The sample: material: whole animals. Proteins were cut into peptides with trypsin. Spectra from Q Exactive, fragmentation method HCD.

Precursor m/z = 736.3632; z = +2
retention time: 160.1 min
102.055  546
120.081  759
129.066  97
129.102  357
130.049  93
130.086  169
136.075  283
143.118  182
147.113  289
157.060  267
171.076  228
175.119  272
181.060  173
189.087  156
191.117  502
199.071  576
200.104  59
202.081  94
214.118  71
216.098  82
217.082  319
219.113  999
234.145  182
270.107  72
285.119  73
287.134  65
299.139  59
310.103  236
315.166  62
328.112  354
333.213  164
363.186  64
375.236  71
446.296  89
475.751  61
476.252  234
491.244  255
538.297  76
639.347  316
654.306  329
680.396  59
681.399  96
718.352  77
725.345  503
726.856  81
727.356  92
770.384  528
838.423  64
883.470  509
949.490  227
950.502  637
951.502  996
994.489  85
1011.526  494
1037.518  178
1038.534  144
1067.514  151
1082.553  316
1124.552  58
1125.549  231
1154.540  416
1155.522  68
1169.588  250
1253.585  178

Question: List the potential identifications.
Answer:
* AGSSSAQLMTYVTR | confident, 99%

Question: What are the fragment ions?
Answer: 129.07 = b2; 136.08 = Imm-Y; 175.12 = y1; 216.10 = b3; 285.12 = b4-H2O; 287.13 = internal-SAQ; 375.24 = y3; 538.30 = y4; 639.35 = y5; 727.36 = parent-H2O^2+; 770.38 = y6; 883.47 = y7; 1011.53 = y8; 1082.55 = y9; 1169.59 = y10

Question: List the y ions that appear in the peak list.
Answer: y1, y3, y4, y5, y6, y7, y8, y9 and y10.